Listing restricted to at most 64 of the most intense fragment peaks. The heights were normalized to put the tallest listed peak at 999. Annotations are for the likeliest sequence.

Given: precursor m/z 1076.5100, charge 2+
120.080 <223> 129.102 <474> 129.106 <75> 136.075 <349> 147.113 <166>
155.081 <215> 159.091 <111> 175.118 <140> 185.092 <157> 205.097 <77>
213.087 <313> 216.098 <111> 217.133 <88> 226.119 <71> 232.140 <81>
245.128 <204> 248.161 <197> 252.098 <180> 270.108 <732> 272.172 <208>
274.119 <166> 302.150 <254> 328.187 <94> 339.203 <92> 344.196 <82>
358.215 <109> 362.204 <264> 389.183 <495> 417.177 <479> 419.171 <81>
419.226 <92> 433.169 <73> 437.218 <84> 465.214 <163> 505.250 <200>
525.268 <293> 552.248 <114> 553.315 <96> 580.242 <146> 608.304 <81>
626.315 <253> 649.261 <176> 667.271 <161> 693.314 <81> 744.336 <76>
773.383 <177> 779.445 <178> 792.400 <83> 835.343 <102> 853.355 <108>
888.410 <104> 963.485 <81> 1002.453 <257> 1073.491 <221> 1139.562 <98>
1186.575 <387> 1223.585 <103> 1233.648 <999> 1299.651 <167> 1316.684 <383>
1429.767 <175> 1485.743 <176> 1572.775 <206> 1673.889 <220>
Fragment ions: 120.08 (F immonium), 129.10 (y1-H2O), 136.08 (Y immonium), 147.11 (y1), 155.08 (int PG), 159.09 (W immonium), 185.09 (a2), 205.10 (int GF), 213.09 (b2), 216.10 (int NT), 248.16 (y2), 252.10 (b3-H2O), 270.11 (b3), 274.12 (int SW), 302.15 (int PGF), 344.20 (y3-H2O), 362.20 (y3), 389.18 (a4), 417.18 (b4), 465.21 (int PGFY), 525.27 (y4), 552.25 (a5), 580.24 (b5), 608.30 (y5-H2O), 626.32 (y5), 649.26 (b6-H2O), 667.27 (b6), 773.38 (y6), 835.34 (b7-H2O), 853.36 (b7), 888.41 (y7), 1002.45 (y8), 1073.49 (y9), 1186.58 (y10), 1299.65 (y11), 1485.74 (y12), 1572.78 (y13)
Best match: DPGFYSWILANDFTYNTK (confidence 90%)
Modifications: none | Calculated mass: 2150.9949 Da | Mass error: +4.9 ppm | Explained intensity: 66% | Bond coverage: 16 of 17 | Order not fixed by the main ion series: D1-P2

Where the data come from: Sample origin: Prevotella intermedia ATCC 25611 = DSM 20706. Sample conditions: strain: ATCC 25611; medium: brain-heart infusion and tryptic soy broth with hemin, vitamin K and cysteine; time: 24 h growth. Proteins were cut into peptides with trypsin. The measurements were made on Orbitrap Fusion Lumos.